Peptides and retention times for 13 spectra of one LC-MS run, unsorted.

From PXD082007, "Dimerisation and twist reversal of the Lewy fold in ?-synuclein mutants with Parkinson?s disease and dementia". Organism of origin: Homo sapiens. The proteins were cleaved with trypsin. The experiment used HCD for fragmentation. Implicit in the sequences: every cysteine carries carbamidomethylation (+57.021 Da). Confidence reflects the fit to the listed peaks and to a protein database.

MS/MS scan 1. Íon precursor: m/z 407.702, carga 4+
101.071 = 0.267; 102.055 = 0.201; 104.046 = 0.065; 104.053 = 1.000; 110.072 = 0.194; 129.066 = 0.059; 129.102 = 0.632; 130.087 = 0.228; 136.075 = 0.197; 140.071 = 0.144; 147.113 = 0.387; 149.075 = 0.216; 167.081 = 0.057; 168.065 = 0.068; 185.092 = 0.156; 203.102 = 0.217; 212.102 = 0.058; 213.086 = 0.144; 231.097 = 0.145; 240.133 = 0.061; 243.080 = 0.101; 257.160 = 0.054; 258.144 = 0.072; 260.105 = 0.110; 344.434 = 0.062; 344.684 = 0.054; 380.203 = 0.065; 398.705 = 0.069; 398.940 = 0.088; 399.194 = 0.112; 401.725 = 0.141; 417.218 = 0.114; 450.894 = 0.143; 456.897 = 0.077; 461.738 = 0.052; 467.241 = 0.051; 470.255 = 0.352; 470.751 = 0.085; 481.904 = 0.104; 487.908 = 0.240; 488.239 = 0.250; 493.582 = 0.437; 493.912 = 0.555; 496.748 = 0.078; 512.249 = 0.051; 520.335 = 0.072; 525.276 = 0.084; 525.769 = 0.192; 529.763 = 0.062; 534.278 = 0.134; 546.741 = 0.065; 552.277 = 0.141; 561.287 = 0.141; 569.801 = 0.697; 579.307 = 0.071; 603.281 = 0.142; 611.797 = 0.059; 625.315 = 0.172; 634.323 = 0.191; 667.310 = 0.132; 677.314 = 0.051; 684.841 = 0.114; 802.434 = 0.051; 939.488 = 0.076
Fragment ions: 147.113 [y1]; 802.434 [y6]; 401.725 [y6(2+)]; 939.488 [y7]; 470.255 [y7(2+)]; 534.278 [y8(2+)]; 569.801 [y9(2+)]; 380.203 [y9(3+)]; 634.323 [y10(2+)]; 684.841 [y11(2+)]; 456.897 [y11(3+)]; 260.105 [b2]; 677.314 [b11(2+)]; 129.102 [y1-H2O]; 130.087 [y1-NH3]; 257.160 [y2-H2O]; 258.144 [y2-NH3]; 461.738 [y7-NH3(2+)]; 525.276 [y8-H2O(2+)]; 525.769 [y8-NH3(2+)]; 561.287 [y9-NH3(2+)]; 625.315 [y10-H2O(2+)]; 243.080 [b2-NH3]; 203.102 [internal TE-CO]; 213.086 [internal TE-H2O]; 231.097 [internal TE]; 101.071 [imm. Q]; 102.055 [imm. E]; 104.053 [imm. M]; 110.072 [imm. H]
Suggested sequence: MQTEAQHERELQK
Probability: 99%
RT (min): 17.0

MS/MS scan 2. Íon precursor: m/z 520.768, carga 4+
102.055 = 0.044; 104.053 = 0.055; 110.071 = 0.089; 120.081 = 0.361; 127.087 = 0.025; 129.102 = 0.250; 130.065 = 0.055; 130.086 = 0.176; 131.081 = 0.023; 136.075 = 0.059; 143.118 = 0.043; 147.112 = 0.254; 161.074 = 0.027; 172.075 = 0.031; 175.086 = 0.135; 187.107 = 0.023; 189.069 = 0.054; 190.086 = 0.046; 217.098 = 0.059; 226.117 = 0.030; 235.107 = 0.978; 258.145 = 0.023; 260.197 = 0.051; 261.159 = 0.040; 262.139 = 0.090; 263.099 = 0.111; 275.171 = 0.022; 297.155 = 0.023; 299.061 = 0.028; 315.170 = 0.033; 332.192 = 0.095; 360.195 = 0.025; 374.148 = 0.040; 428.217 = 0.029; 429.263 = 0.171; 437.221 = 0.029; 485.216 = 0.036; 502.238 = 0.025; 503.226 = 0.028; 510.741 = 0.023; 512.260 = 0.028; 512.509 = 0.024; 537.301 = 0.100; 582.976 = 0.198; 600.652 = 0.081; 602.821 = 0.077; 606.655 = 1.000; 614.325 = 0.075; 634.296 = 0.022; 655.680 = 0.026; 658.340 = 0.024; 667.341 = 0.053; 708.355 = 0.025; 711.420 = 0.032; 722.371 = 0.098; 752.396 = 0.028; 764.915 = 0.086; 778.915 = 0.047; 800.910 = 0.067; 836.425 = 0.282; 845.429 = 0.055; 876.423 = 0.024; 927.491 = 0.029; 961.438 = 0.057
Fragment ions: 147.112 [y1]; 262.139 [y2]; 429.263 [y7(2+)]; 537.301 [y9(2+)]; 602.821 [y10(2+)]; 667.341 [y11(2+)]; 752.396 [y13(2+)]; 582.976 [y15(3+)]; 606.655 [y16(3+)]; 655.680 [y17(3+)]; 263.099 [b2]; 634.296 [b6]; 876.423 [b8]; 129.102 [y1-H2O]; 130.086 [y1-NH3]; 658.340 [y11-H2O(2+)]; 235.107 [a2]; 102.055 [imm. E]; 104.053 [imm. M]; 120.081 [imm. F]
Suggested sequence: DFASRGIEMSEVRLNLDK
Probability: 99%
RT (min): 138.1

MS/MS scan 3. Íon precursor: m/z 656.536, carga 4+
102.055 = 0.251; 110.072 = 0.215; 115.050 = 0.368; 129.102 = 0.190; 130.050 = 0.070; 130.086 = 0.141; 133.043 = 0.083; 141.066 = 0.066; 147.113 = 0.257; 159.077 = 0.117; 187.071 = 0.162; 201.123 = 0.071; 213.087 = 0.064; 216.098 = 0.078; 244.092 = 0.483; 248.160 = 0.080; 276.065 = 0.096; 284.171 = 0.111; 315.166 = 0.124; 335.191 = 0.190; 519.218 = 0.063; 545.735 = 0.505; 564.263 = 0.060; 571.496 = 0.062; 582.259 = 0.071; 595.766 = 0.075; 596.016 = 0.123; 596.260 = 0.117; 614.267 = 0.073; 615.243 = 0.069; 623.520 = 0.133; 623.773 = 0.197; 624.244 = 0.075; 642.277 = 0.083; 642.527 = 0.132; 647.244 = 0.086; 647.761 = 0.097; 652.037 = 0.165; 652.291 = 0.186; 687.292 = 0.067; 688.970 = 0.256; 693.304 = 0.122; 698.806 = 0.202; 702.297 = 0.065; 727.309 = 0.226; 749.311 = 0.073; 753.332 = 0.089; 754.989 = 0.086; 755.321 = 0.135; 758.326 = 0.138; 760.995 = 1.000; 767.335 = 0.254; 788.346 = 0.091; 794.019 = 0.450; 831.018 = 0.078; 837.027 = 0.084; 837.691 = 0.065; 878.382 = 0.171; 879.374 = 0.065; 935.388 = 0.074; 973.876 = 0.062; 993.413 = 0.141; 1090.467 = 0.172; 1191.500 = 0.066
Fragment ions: 147.113 [y1]; 248.160 [y2]; 335.191 [y3]; 564.263 [y5]; 693.304 [y6]; 878.382 [y8]; 993.413 [y9]; 1090.467 [y10]; 545.735 [y10(2+)]; 614.267 [y11(2+)]; 688.970 [y18(3+)]; 727.309 [y19(3+)]; 760.995 [y20(3+)]; 794.019 [y21(3+)]; 595.766 [y21(4+)]; 837.027 [y22(3+)]; 642.277 [y23(4+)]; 115.050 [b2]; 244.092 [b3]; 698.806 [b13(2+)]; 767.335 [b14(2+)]; 687.292 [b19(3+)]; 129.102 [y1-H2O]; 130.086 [y1-NH3]; 758.326 [b14-H2O(2+)]; 216.098 [a3]; 652.037 [prec-H2O(4+)]; 159.077 [internal GE-CO]; 187.071 [internal GE]; 201.123 [internal VT]; 213.087 [internal PD]; 102.055 [imm. E]; 110.072 [imm. H]; 596.016 [y21(4+) iso1]; 642.527 [y23(4+) iso1]; 652.291 [prec-H2O(4+) iso1]
Suggested sequence: GGEVTDHSVRDQDHPDGQENDSTK
Probability: 99%
RT (min): 17.3

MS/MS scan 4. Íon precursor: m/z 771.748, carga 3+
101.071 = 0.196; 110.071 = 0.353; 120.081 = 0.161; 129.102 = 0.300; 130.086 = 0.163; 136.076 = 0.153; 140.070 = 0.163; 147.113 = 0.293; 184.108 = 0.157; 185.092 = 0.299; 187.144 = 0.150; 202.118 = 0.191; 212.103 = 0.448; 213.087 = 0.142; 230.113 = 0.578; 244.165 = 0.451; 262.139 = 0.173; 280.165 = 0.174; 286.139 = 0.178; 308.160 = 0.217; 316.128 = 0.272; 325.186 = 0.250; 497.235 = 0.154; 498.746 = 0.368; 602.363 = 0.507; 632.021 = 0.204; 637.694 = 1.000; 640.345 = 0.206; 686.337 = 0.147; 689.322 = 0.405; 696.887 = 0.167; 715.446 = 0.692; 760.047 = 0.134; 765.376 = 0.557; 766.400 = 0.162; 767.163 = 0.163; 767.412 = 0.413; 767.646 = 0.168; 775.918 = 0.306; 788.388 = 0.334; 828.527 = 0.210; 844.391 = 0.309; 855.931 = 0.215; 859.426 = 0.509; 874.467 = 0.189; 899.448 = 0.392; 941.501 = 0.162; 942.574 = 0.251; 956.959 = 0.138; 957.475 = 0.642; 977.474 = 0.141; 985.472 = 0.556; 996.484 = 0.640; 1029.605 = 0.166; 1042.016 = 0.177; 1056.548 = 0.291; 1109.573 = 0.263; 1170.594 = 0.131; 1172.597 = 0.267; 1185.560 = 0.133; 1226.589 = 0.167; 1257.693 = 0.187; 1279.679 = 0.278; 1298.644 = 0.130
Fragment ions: 147.113 [y1]; 602.363 [y5]; 715.446 [y6]; 828.527 [y7]; 942.574 [y8]; 1029.605 [y9]; 1257.693 [y11]; 230.113 [b3]; 844.391 [b8]; 957.475 [b9]; 1056.548 [b10]; 1170.594 [b11]; 686.337 [b13(2+)]; 129.102 [y1-H2O]; 130.086 [y1-NH3]; 212.103 [b3-H2O]; 325.186 [b4-H2O]; 101.071 [a2]; 202.118 [a3]; 316.128 [internal NNS]; 110.071 [imm. H]; 136.076 [imm. Y]
Suggested sequence: GATLSHYNIVNNSNILGERLK
Probability: 99%
RT (min): 127.8

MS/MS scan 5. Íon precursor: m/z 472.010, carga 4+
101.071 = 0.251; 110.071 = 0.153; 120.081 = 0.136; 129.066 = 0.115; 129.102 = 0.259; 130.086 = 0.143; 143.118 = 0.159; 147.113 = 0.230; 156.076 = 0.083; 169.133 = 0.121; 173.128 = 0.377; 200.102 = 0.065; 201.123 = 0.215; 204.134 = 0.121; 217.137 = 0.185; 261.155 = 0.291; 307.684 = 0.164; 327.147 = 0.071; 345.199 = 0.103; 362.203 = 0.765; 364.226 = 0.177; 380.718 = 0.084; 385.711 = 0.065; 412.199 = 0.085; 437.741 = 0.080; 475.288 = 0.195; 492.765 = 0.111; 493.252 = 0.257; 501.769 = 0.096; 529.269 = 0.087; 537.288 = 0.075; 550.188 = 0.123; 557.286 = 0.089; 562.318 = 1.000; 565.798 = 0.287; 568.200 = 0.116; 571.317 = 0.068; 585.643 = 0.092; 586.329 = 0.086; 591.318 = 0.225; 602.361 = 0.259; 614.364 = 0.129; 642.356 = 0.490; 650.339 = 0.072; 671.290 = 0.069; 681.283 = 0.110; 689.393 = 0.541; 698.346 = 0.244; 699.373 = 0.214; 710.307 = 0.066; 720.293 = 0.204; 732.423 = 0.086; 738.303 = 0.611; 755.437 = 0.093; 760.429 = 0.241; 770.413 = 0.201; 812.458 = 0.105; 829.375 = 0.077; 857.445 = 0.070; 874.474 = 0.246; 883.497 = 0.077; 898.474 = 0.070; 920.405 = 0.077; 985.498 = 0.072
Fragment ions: 147.113 [y1]; 602.361 [y5]; 689.393 [y6]; 345.199 [y6(2+)]; 760.429 [y7]; 380.718 [y7(2+)]; 874.474 [y8]; 437.741 [y8(2+)]; 501.769 [y9(2+)]; 537.288 [y10(2+)]; 565.798 [y11(2+)]; 591.318 [y17(3+)]; 201.123 [b2]; 571.317 [b5]; 642.356 [b6]; 755.437 [b7]; 812.458 [b8]; 883.497 [b9]; 129.102 [y1-H2O]; 130.086 [y1-NH3]; 857.445 [y8-NH3]; 985.498 [y9-NH3]; 492.765 [y9-H2O(2+)]; 493.252 [y9-NH3(2+)]; 557.286 [y11-NH3(2+)]; 173.128 [a2]; 614.364 [a6]; 129.066 [internal GA]; 200.102 [internal AQ]; 101.071 [imm. Q]
Suggested sequence: LSVRDALGAQNASGERIK
Probability: 99%
Further peaks fit a co-eluting peptide: EDHEGLGISITGGK (3+, m/z 471.57): 204.134 [y2]; 261.155 [y3]; 362.203 [y4]; 475.288 [y5]; 562.318 [y6]; 568.200 [b5]; 681.283 [b6]; 732.423 [y8]; 738.303 [b7]
RT (min): 79.8

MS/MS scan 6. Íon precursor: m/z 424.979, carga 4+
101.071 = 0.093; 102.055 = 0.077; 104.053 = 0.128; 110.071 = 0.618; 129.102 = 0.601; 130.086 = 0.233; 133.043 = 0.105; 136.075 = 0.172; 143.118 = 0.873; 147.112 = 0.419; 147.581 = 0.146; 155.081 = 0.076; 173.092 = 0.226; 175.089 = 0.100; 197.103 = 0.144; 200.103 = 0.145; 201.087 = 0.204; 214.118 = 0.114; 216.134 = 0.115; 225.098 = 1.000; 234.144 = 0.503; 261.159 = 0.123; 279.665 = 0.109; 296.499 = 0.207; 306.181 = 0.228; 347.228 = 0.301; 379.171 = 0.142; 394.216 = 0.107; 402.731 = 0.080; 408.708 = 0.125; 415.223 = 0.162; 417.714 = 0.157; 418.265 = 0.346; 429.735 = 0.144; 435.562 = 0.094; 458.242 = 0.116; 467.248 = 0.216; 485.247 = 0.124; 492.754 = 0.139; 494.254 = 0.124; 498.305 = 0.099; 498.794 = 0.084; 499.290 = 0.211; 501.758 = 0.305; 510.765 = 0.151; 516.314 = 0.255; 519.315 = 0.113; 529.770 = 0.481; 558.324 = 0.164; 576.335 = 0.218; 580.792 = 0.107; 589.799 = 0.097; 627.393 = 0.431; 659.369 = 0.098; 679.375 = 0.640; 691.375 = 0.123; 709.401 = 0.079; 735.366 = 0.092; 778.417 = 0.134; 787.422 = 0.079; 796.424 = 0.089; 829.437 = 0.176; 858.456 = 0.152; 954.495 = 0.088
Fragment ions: 147.112 [y1]; 234.144 [y2]; 347.228 [y3]; 418.265 [y4]; 519.315 [y5]; 576.335 [y6]; 225.098 [b2]; 379.171 [b4]; 417.714 [b8(2+)]; 467.248 [b9(2+)]; 510.765 [b10(2+)]; 589.799 [b12(2+)]; 129.102 [y1-H2O]; 130.086 [y1-NH3]; 216.134 [y2-H2O]; 558.324 [y6-H2O]; 279.665 [y6-H2O(2+)]; 659.369 [y7-H2O]; 679.375 [y14-H2O(2+)]; 408.708 [b8-H2O(2+)]; 458.242 [b9-H2O(2+)]; 501.758 [b10-H2O(2+)]; 580.792 [b12-H2O(2+)]; 197.103 [a2]; 155.081 [internal PG]; 173.092 [internal TA]; 110.071 [imm. H]
Suggested sequence: HSPGPTRTVSTGTALSK
Probability: 99%
RT (min): 27.4

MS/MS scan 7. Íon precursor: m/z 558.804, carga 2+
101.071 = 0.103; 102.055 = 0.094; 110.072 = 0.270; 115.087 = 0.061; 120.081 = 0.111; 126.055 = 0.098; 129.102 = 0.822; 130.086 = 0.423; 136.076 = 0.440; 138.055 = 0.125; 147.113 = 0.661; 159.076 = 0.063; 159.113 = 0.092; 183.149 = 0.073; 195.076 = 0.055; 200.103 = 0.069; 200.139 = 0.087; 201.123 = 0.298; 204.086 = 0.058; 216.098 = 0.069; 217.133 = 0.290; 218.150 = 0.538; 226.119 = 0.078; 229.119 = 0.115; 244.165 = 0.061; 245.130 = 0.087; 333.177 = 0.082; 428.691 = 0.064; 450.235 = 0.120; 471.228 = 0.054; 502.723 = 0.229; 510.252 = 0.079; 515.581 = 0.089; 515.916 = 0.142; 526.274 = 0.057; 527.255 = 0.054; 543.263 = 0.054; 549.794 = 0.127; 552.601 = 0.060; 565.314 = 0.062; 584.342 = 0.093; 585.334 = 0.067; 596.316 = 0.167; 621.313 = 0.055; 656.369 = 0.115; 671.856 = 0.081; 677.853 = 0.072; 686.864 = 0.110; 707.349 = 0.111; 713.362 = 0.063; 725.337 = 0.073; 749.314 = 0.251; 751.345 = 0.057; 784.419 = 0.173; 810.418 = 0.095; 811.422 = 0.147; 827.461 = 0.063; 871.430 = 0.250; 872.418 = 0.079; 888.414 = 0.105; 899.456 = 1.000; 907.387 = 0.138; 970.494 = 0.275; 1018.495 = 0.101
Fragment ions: 147.113 [y1]; 218.150 [y2]; 333.177 [y3]; 585.334 [b5]; 656.369 [b6]; 899.456 [b8]; 450.235 [b8(2+)]; 970.494 [b9]; 129.102 [y1-H2O]; 130.086 [y1-NH3]; 200.139 [y2-H2O]; 201.123 [y2-NH3]; 159.113 [a2]; 549.794 [prec-H2O(2+)]; 101.071 [imm. Q]; 102.055 [imm. E]
Suggested sequence: SVRELAQDAK
Probability: 99%
RT (min): 23.2

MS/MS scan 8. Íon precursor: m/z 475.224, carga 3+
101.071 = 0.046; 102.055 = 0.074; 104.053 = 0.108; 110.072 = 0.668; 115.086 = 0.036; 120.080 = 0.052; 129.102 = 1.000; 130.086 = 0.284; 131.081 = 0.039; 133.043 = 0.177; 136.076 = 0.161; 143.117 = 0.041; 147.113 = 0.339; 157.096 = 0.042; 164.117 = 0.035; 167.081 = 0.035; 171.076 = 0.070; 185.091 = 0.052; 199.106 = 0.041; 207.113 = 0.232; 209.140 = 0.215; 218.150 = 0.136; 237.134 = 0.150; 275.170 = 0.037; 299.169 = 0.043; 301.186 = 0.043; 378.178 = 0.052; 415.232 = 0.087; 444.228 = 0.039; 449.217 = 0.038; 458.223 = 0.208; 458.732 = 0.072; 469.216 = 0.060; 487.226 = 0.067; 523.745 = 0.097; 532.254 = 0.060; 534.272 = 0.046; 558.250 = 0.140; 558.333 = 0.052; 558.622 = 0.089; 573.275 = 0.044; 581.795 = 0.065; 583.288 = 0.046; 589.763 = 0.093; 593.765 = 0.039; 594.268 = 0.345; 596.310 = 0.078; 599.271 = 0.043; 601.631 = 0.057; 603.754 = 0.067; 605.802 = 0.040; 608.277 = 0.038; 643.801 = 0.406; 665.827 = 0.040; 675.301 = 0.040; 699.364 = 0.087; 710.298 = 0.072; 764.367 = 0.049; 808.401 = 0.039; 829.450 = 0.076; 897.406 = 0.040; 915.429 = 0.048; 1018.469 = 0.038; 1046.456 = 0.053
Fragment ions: 147.113 [y1]; 218.150 [y2]; 378.178 [y3]; 710.298 [y7]; 594.268 [y11(2+)]; 643.801 [y12(2+)]; 237.134 [b2]; 458.223 [b9(2+)]; 523.745 [b10(2+)]; 603.754 [b11(2+)]; 129.102 [y1-H2O]; 130.086 [y1-NH3]; 534.272 [b5-NH3]; 449.217 [b9-H2O(2+)]; 209.140 [a2]; 469.216 [prec-H2O(3+)]; 104.053 [imm. M]; 110.072 [imm. H]; 133.043 [imm. C(cam)]; 136.076 [imm. Y]
Suggested sequence: HVSRAYGGSMCAK
Probability: 99%
RT (min): 17.8

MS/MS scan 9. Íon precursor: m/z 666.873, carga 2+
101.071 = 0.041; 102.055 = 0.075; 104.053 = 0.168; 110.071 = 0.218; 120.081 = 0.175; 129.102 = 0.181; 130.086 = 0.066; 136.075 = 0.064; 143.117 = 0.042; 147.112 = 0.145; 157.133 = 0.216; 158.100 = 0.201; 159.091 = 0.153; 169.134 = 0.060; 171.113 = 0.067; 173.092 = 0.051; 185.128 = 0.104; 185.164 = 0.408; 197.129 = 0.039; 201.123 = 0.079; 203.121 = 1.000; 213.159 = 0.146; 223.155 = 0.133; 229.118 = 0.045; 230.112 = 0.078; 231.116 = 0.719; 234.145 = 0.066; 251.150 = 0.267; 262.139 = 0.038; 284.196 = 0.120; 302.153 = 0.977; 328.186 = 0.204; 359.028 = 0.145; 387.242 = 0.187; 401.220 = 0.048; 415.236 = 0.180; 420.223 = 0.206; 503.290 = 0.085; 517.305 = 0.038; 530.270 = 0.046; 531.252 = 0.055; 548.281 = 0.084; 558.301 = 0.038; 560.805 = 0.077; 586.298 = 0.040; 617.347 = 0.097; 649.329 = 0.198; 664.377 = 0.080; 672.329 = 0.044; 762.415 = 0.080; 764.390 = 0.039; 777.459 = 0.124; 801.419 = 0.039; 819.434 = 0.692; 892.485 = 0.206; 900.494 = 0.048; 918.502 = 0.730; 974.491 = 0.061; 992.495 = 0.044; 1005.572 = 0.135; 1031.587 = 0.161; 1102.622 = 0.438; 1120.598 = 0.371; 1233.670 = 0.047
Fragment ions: 147.112 [y1]; 234.145 [y2]; 420.223 [y3]; 548.281 [y4]; 649.329 [y5]; 762.415 [y6]; 819.434 [y7]; 918.502 [y8]; 1031.587 [y9]; 1102.622 [y10]; 231.116 [b2]; 302.153 [b3]; 415.236 [b4]; 129.102 [y1-H2O]; 130.086 [y1-NH3]; 530.270 [y4-H2O]; 531.252 [y4-NH3]; 801.419 [y7-H2O]; 401.220 [y7-H2O(2+)]; 900.494 [y8-H2O]; 203.121 [a2]; 387.242 [a4]; 143.117 [internal VA-CO]; 157.133 [internal AI-CO]; 171.113 [internal VA]; 185.128 [internal AI]; 185.164 [internal IV-CO]; 213.159 [internal IV]; 230.112 [internal TQ]; 284.196 [internal VAI]; 101.071 [imm. Q]; 104.053 [imm. M]; 159.091 [imm. W]
Suggested sequence: MVAIVGLTQWSK
Probability: 99%
RT (min): 144.9

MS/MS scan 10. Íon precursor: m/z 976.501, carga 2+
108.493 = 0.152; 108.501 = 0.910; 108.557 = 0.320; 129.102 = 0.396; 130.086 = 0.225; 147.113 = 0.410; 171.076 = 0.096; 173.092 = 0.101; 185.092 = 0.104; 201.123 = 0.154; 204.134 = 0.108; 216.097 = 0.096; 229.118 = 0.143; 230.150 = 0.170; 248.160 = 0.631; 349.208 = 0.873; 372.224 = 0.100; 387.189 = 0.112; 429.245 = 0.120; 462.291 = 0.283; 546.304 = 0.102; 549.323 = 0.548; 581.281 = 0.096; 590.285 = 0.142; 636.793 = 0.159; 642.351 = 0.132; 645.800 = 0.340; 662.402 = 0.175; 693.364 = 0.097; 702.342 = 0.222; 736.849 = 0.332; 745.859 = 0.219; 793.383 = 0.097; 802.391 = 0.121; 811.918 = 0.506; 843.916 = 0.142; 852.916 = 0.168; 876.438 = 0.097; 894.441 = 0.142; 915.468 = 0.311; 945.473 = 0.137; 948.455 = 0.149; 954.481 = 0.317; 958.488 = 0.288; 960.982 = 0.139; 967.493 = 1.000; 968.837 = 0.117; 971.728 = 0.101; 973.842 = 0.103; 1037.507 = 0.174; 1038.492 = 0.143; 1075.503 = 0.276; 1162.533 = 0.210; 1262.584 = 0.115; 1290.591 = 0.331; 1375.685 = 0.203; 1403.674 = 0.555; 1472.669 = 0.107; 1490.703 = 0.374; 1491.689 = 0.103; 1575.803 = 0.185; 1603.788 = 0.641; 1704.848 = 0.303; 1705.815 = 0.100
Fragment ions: 147.113 [y1]; 248.160 [y2]; 349.208 [y3]; 462.291 [y4]; 549.323 [y5]; 662.402 [y6]; 811.918 [y14(2+)]; 876.438 [y15(2+)]; 201.123 [b2]; 387.189 [b4]; 642.351 [b6]; 802.391 [b7]; 915.468 [b8]; 1075.503 [b9]; 1162.533 [b10]; 1290.591 [b11]; 645.800 [b11(2+)]; 1403.674 [b12]; 702.342 [b12(2+)]; 1490.703 [b13]; 745.859 [b13(2+)]; 1603.788 [b14]; 1704.848 [b15]; 852.916 [b15(2+)]; 129.102 [y1-H2O]; 130.086 [y1-NH3]; 230.150 [y2-H2O]; 636.793 [b11-H2O(2+)]; 736.849 [b13-H2O(2+)]; 793.383 [b14-H2O(2+)]; 843.916 [b15-H2O(2+)]; 894.441 [b16-H2O(2+)]; 1375.685 [a12]; 1575.803 [a14]; 967.493 [prec-H2O(2+)]; 216.097 [internal SQ]
Suggested sequence: VTEGVRCICSQLSLTTK
Probability: 99%
RT (min): 107.3

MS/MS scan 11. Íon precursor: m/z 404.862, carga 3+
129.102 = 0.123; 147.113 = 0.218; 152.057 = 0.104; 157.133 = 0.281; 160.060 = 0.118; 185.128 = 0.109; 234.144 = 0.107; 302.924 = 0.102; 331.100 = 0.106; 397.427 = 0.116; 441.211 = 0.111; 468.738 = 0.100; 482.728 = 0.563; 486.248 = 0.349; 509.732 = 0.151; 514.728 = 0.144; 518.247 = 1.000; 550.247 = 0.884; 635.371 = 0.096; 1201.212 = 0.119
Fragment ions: 147.113 [y1]; 234.144 [y2]; 441.211 [y7(2+)]; 514.728 [y8(2+)]; 550.247 [y9(2+)]; 185.128 [b2]; 129.102 [y1-H2O]; 482.728 [y8-CH4SO(2+)]; 518.247 [y9-CH4SO(2+)]; 157.133 [a2]
Suggested sequence: LAM(+15.99)TREM(+15.99)NSK
Probability: 99%
RT (min): 12.5

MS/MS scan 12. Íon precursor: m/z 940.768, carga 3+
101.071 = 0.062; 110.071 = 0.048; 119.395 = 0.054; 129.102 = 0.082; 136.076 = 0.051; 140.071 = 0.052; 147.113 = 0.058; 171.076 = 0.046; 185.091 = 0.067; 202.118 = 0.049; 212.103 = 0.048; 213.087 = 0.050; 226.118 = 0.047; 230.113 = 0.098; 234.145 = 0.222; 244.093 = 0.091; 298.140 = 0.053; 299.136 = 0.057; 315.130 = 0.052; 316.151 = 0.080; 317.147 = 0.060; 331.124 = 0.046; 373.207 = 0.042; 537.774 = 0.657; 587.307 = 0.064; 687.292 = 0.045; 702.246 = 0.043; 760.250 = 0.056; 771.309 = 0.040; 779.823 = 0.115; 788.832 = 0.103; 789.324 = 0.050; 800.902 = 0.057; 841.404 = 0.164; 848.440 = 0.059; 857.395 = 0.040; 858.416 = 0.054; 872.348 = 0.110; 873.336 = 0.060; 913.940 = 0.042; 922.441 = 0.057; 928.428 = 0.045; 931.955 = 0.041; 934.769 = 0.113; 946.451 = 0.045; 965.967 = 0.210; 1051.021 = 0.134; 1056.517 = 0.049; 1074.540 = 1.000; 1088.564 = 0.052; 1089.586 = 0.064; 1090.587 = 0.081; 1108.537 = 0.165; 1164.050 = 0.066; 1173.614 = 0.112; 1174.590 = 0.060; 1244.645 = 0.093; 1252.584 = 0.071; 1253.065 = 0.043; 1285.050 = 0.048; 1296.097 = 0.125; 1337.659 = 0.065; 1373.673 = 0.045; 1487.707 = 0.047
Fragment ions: 147.113 [y1]; 234.145 [y2]; 848.440 [y7]; 1074.540 [y9]; 537.774 [y9(2+)]; 1173.614 [y10]; 587.307 [y10(2+)]; 1244.645 [y11]; 1373.673 [y12]; 800.902 [y14(2+)]; 858.416 [y15(2+)]; 922.441 [y16(2+)]; 965.967 [y17(2+)]; 1051.021 [y19(2+)]; 1108.537 [y20(2+)]; 1252.584 [y22(2+)]; 1296.097 [y23(2+)]; 230.113 [b2]; 317.147 [b3]; 129.102 [y1-H2O]; 1056.517 [y9-H2O]; 913.940 [y16-NH3(2+)]; 1164.050 [y21-NH3(2+)]; 212.103 [b2-H2O]; 213.087 [b2-NH3]; 299.136 [b3-H2O]; 702.246 [b6-H2O]; 760.250 [b7-NH3]; 872.348 [b8-H2O]; 873.336 [b8-NH3]; 101.071 [a1]; 202.118 [a2]; 934.769 [prec-H2O(3+)]; 244.093 [internal QD]; 298.140 [internal LDS-H2O]; 315.130 [internal NEA]; 316.151 [internal LDS]; 331.124 [internal SQD]
Suggested sequence: QTSCQDGLSQDLNEAVPETERLDSK
Probability: 99%
RT (min): 127.7

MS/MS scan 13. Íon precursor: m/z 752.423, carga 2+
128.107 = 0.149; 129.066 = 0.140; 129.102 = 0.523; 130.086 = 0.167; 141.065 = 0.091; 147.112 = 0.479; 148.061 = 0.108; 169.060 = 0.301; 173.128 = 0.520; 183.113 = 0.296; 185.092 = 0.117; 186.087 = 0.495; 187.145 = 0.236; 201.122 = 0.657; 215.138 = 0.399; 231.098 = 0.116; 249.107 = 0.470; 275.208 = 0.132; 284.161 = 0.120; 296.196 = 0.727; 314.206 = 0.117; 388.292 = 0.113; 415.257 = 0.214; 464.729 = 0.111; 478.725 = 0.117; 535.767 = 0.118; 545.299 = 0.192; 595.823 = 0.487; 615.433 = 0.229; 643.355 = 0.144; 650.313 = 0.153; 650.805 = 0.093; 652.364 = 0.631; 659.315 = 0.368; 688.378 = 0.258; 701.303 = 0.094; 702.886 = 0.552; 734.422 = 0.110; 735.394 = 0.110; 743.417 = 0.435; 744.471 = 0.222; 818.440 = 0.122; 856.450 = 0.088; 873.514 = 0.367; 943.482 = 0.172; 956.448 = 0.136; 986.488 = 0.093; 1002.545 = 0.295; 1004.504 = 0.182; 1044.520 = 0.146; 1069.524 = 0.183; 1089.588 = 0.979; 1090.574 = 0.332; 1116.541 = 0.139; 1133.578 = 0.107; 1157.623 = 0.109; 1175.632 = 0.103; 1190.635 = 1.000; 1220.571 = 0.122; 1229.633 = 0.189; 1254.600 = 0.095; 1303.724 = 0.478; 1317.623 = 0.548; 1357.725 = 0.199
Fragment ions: 147.112 [y1]; 275.208 [y2]; 388.292 [y3]; 615.433 [y5]; 744.471 [y6]; 873.514 [y7]; 1002.545 [y8]; 1089.588 [y9]; 545.299 [y9(2+)]; 1190.635 [y10]; 595.823 [y10(2+)]; 1303.724 [y11]; 652.364 [y11(2+)]; 702.886 [y12(2+)]; 201.122 [b2]; 314.206 [b3]; 415.257 [b4]; 1116.541 [b10]; 1229.633 [b11]; 1357.725 [b12]; 129.102 [y1-H2O]; 130.086 [y1-NH3]; 643.355 [y11-H2O(2+)]; 183.113 [b2-H2O]; 296.196 [b3-H2O]; 173.128 [a2]; 743.417 [prec-H2O(2+)]; 187.145 [internal TL-CO]; 215.138 [internal TL]
Suggested sequence: VTLTSEEEARLKK
Probability: 99%
RT (min): 43.3